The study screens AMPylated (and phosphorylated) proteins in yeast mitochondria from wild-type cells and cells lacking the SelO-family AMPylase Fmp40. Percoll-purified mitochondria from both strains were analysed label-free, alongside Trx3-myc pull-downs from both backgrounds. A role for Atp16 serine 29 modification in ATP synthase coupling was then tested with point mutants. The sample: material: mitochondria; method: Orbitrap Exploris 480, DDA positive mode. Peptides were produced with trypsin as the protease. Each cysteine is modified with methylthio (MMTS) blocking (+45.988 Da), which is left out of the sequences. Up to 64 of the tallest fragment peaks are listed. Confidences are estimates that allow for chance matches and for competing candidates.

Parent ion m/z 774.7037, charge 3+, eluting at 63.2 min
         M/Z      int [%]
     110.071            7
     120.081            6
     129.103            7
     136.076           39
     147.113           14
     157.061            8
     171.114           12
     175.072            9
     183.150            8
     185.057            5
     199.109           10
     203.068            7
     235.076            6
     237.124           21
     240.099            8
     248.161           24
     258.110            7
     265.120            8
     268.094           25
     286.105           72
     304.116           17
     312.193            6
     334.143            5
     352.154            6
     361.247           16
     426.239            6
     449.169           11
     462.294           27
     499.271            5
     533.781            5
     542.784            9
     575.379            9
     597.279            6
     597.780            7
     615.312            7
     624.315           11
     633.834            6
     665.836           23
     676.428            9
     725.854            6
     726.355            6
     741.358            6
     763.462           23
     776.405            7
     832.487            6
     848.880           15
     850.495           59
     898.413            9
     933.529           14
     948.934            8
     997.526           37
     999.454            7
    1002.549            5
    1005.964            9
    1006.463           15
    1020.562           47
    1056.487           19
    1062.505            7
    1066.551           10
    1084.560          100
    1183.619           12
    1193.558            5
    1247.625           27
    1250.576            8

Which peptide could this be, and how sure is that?
TPLNTVMDSLGHGGQQYFNSR (confidence 99%)

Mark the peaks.
110.071 -> H immonium | 120.081 -> F immonium | 136.076 -> Y immonium | 171.114 -> a2 | 199.109 -> b2 | 312.193 -> b3 | 426.239 -> b4 | 597.279 -> y10++ | 597.780 -> y10++ isotope | 725.854 -> y13++ | 726.355 -> y13++ isotope | 848.880 -> y15++ | 898.413 -> y16++ | 948.934 -> y17++ | 999.454 -> y8 | 1005.964 -> y18++ | 1006.463 -> y18++ isotope | 1056.487 -> y9 | 1062.505 -> y19++ | 1193.558 -> y10 | 1250.576 -> y11

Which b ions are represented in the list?
b2, b3 and b4.